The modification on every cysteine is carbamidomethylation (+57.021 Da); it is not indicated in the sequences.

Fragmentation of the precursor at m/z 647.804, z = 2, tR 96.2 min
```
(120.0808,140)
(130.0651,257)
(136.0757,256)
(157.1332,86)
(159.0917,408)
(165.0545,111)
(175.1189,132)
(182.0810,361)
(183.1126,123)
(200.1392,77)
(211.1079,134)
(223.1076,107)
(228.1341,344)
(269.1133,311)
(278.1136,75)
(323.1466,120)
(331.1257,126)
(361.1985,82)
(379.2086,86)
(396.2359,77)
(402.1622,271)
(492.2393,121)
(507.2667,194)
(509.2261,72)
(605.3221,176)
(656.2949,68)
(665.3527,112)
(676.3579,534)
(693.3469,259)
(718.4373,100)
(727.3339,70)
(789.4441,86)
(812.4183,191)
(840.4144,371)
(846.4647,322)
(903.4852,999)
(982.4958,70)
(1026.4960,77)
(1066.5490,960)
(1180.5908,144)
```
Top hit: AIGHQWFWSY
Confidence: very strong, 99%
Other possibilities: nothing close
Formula: C65H79N15O14
Intensity explained: 36%
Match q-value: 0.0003
Measured neutral mass: 1293.593 Da
Order not fixed by the main ion series: A1-H4
Annotation: Imm-W at 159.09, b7+ at 840.41, y1+ at 182.08, y2+ at 269.11, b6+ at 693.35, Imm-Y at 136.08, b5+ at 507.27, a7+ at 812.42, Imm-F at 120.08, int GHQ at 323.15, a6+ at 665.35, b4+ at 379.21, a2+ at 157.13, b4-H2O+ at 361.20, b8+ at 1026.50, int GHQW at 509.23

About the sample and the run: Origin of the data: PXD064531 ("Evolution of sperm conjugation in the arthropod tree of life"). The study traces how sperm conjugation evolved across arthropods and uses comparative proteomics of spermatostyles (sperm conjugate structures) from true bugs to test for molecular convergence with beetles. Spermatostyles pooled from several males were prepared in two replicate samples per species, each split into four gel slices. Proteolysis: trypsin. Spectrometer: Orbitrap Fusion Lumos.